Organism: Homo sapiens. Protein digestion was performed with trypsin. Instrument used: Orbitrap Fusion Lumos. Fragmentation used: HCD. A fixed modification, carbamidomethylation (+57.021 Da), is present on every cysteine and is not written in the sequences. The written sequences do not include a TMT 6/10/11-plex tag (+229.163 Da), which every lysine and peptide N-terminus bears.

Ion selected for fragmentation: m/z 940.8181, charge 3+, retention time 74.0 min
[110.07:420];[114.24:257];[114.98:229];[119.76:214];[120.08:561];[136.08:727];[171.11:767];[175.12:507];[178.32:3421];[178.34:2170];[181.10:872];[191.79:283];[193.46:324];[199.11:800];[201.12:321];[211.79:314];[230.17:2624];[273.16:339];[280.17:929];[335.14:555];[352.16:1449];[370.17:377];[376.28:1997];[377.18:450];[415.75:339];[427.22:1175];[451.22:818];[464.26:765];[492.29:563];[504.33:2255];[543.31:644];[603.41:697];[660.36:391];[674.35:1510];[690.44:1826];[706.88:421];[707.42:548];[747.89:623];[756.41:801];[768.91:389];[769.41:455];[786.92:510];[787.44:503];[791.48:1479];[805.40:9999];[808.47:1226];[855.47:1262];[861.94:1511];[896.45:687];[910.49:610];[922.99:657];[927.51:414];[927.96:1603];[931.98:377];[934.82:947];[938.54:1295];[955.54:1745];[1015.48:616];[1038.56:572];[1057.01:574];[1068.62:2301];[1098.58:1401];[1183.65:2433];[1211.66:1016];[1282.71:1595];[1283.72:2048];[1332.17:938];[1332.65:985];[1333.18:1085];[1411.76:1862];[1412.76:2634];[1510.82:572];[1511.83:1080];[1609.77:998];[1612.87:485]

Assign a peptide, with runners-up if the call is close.
GGQALRDAGYEFDICFTSVQK 0.99

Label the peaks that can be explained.
y1: 376.28
y2: 504.33
y3: 603.41
y4: 690.44
y5: 791.48
y6: 938.54
y7: 1098.58
y8: 1211.66
b4: 543.31
b7: 927.51
b7++: 464.26
b11++: 674.35
b12++: 747.89
b13: 1609.77
b13++: 805.40
b14++: 861.94
b16++: 1015.48
b7-NH3: 910.49
b9-NH3: 1038.56
b17-H2O++: 1057.01
parent-H2O+++: 934.82
imm(F): 120.08
imm(Y): 136.08
cleaved tag: 230.17

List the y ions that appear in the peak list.
y1, y2, y3, y4, y5, y6, y7 and y8.